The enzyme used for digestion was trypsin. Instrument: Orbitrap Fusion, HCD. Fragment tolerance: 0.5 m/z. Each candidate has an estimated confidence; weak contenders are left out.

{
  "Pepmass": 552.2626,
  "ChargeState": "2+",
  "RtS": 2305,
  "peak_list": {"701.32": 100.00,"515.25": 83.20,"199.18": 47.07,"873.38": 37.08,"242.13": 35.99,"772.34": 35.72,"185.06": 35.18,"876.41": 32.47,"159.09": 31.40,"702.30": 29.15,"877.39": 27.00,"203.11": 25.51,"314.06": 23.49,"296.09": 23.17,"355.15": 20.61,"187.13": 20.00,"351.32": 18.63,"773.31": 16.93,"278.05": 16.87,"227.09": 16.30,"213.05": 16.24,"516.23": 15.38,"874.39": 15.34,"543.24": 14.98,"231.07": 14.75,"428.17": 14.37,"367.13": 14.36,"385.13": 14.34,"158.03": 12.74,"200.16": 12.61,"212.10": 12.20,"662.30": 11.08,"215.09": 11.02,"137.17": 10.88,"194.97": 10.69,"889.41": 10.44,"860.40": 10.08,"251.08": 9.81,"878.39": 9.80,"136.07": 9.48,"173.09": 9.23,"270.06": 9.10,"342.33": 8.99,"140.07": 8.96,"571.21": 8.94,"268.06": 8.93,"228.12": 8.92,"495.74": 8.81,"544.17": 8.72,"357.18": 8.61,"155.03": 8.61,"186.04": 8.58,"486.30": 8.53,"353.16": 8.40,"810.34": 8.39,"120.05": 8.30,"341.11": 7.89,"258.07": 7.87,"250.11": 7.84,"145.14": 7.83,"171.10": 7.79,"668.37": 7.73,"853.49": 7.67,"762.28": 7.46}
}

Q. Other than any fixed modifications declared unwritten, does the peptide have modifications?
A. Yes. On the peptide: carbamidomethylation on C6 and a heavy SILAC label on R9.

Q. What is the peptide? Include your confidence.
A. ETTAWC(cam)IGR(+10)
How sure: firm, 99%

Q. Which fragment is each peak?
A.
* 159.09 = immonium W
* 185.06 = y1
* 203.11 = a2
* 213.05 = b2-H2O
* 231.07 = b2
* 242.13 = y2
* 258.07 = y4^2+
* 314.06 = b3-H2O
* 351.32 = y5^2+
* 355.15 = y3
* 385.13 = b4-H2O
* 515.25 = y4
* 516.23 = y4 13C
* 543.24 = parent-H2O^2+
* 571.21 = b5-H2O
* 701.32 = y5
* 702.30 = y5 13C
* 772.34 = y6
* 773.31 = y6 13C
* 873.38 = y7
* 874.39 = y7 13C

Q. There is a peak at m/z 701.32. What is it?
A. mz=701.32; ion=y5; description=the last 5 residues (WCIGR), charge 1+

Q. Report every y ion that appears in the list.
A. y1, y2, y3, y4, y5, y6 and y7.

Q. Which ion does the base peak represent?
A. Identity of m/z 701.32: y5 - the last 5 residues (WCIGR), charge 1+.